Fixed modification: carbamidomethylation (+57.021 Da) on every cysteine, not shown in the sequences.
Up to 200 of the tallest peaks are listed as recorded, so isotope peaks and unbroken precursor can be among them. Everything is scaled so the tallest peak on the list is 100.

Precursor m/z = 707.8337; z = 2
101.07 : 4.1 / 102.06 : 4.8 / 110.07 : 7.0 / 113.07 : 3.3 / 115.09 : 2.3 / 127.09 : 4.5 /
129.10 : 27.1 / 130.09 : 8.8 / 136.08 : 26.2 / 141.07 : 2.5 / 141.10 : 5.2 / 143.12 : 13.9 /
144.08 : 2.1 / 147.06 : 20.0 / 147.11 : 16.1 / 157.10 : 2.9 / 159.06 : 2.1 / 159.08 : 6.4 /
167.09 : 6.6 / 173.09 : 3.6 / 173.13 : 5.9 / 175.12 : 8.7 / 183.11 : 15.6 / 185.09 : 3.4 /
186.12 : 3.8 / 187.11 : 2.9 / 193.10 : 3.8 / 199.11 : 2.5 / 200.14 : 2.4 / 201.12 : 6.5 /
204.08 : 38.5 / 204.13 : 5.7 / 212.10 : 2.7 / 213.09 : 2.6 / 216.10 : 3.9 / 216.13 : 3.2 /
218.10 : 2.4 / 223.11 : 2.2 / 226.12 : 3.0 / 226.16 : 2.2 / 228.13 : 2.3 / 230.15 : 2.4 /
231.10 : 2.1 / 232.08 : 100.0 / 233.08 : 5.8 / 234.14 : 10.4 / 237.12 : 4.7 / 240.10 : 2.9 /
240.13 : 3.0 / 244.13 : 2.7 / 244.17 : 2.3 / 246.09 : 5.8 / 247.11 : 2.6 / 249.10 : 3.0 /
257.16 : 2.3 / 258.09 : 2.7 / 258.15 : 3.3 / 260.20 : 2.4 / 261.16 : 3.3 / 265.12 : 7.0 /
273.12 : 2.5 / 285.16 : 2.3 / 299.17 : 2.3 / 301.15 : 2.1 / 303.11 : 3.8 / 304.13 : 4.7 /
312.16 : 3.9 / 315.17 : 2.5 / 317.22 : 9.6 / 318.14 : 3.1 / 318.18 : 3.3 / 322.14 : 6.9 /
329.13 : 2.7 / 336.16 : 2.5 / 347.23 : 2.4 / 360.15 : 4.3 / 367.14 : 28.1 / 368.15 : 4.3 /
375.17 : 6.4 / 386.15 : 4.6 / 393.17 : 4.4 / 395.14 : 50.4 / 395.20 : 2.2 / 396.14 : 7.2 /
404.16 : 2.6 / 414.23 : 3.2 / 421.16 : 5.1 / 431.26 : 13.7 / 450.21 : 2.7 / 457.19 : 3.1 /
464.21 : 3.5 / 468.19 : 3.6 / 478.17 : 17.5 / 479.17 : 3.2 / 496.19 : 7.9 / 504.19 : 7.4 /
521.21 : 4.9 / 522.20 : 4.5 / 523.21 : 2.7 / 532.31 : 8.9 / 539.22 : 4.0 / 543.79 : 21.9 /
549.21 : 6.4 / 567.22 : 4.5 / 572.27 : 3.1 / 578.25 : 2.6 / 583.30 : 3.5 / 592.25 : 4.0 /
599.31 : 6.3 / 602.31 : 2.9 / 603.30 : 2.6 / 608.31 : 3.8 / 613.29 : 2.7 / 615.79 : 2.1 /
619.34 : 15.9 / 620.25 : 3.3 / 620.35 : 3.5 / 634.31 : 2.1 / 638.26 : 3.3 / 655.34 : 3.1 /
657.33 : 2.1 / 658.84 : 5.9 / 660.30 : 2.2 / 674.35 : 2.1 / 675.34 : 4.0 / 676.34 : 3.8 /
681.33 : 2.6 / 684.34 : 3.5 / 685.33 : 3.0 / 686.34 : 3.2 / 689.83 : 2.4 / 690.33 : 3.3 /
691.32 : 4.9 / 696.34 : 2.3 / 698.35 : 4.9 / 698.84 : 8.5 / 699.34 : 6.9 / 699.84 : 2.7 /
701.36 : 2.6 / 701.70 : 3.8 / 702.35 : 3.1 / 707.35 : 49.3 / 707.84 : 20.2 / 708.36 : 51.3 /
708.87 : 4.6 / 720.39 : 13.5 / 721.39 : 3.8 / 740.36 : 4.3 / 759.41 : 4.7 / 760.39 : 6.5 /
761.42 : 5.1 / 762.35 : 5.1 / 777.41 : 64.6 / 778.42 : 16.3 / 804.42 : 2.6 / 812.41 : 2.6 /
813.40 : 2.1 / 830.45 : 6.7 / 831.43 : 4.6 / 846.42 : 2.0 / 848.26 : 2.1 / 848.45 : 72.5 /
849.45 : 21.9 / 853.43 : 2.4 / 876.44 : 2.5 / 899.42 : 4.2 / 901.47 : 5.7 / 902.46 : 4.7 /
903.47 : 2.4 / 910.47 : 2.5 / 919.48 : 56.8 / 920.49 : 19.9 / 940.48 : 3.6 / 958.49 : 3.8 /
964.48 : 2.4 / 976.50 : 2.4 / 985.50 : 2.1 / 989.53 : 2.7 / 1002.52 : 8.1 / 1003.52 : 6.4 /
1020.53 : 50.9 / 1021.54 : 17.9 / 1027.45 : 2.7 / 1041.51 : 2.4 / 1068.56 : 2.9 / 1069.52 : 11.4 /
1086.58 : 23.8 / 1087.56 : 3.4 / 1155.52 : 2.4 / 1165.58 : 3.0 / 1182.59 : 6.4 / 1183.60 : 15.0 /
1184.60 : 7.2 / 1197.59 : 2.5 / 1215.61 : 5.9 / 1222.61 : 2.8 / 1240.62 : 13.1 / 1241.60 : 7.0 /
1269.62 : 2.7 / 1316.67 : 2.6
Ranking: {"[Carbamyl]-MGYTAAGTSTNGLK": "probable"}
Molecular formula: C58H95N17O22S; Calculated monoisotopic mass: 1413.6558 Da; Error: -2.1 ppm; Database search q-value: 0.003; Source protein: N(4)-(Beta-N-acetylglucosaminyl)-L-asparaginase (AGA, A0A5F5PLI4); Measured neutral mass: 1413.653 Da
Identified fragments:
- 147.11: y1
- 260.20: y2
- 317.22: y3
- 431.26: y4
- 532.31: y5
- 619.34: y6
- 720.39: y7
- 777.41: y8
- 848.45: y9
- 919.48: y10
- 1020.53: y11
- 1183.60: y12
- 1240.62: y13
- 232.08: b2
- 395.14: b3
- 496.19: b4
- 567.22: b5
- 638.26: b6
- 129.10: y1-18
- 130.09: y1-17
- 414.23: y4-17
- 602.31: y6-17
- 759.41: y8-18
- 760.39: y8-17
- 831.43: y9-17
- 901.47: y10-18
- 902.46: y10-17
- 1002.52: y11-18
- 1165.58: y12-18
- 583.30: y12-18^2
- 1222.61: y13-18
- 478.17: b4-18
- 549.21: b5-18
- 620.25: b6-18
- 147.06: a1
- 204.08: a2
- 367.14: a3
- 468.19: a4
- 539.22: a5
- 141.07: internal GT-18
- 159.08: internal GT
- 173.09: internal TA
- 216.10: internal TN
- 226.12: internal TAA-18
- 237.12: internal YT-28
- 244.13: internal TAA
- 247.11: internal YT-18
- 265.12: internal YT
- 273.12: internal TNG
- 285.16: internal NGL
- 301.15: internal TAAG
- 304.13: internal GYT-18
- 318.14: internal YTA-18
- 322.14: internal GYT
- 336.16: internal YTA
- 360.15: internal STNG
- 136.08: imm(Y)
- 233.08: b2 iso1
- 368.15: a3 iso1
- 396.14: b3 iso1
- 479.17: b4-18 iso1
- 620.35: y6 iso1
- 778.42: y8 iso1
- 849.45: y9 iso1
- 903.47: y10-17 iso1
- 920.49: y10 iso1
- 1003.52: y11-18 iso1
- 1021.54: y11 iso1
- 1184.60: y12 iso1

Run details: organism=Equus caballus. The study examines how the proteome and transcriptome of the equine embryo change during maternal recognition of pregnancy. Embryos were collected by uterine flushing from mares on days 10 to 13 after ovulation, and proteins were compared mainly between small (≤5 mm) and large (≥7 mm) embryos. Conditions of this sample: material: embryo (conceptus). Protease for the digest: trypsin. Peptides were fragmented with HCD and the spectra were recorded on Q Exactive HF.